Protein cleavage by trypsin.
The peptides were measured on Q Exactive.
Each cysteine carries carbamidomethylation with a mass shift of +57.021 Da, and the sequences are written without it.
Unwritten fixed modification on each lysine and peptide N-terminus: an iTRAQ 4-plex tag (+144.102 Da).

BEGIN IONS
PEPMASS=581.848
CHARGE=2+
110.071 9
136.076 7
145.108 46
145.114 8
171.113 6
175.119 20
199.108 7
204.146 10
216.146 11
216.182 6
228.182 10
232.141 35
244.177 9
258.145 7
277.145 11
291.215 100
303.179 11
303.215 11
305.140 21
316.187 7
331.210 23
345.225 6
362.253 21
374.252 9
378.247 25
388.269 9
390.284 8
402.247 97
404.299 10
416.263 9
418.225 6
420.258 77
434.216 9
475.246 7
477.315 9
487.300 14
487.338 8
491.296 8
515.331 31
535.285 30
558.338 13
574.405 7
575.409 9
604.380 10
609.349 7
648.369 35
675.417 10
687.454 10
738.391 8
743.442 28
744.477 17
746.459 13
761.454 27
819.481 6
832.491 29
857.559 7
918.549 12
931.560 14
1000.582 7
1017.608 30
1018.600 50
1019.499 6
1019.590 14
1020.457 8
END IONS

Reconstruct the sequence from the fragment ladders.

The precursor at m/z 581.848 with charge 2+ has a neutral mass of 1161.681 Da.

For the y series, read from the C-terminus and start from water plus a proton (19.018):
y1 291.215: +272.197 = K(+144.10)
y2 420.258: +129.043 = E
y3 535.285: +115.027 = D
y4 648.369: +113.084 = L/I
y5 761.454: +113.085 = L/I
y6 832.491: +71.037 = A
y7 931.560: +99.069 = V
From the final y ion to the whole peptide (MH+): 231.13 = S with the terminal +144.10

b-ion series, N-terminus onward, starting at 1.007 (a proton):
b1 232.141: +231.134 = S with the terminal +144.10
b2 331.210: +99.069 = V
b3 402.247: +71.037 = A
b4 515.331: +113.084 = L/I
b6 743.442: +228.111 = a mass that would fit D + L/I, or E + V, or M + P
Remainder from the last b ion to MH+ minus water: 401.24 = a mass that would fit E + K(+144.10)

SVALLDEK matches; calculated mass 1161.685 Da. Telling L from I takes more than these masses.

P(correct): 0.99
Fragment annotation: 291.215 (y1); 402.247 (b3); 420.258 (y2); 145.108 (cleaved tag); 232.141 (b1); 648.369 (y4); 515.331 (b4); 535.285 (y3); 832.491 (y6); 743.442 (b6); 761.454 (y5); 331.210 (b2); 931.560 (y7); 303.215 (a2); 204.146 (a1); 374.252 (a3); 487.338 (a4); 171.113 (int. VA)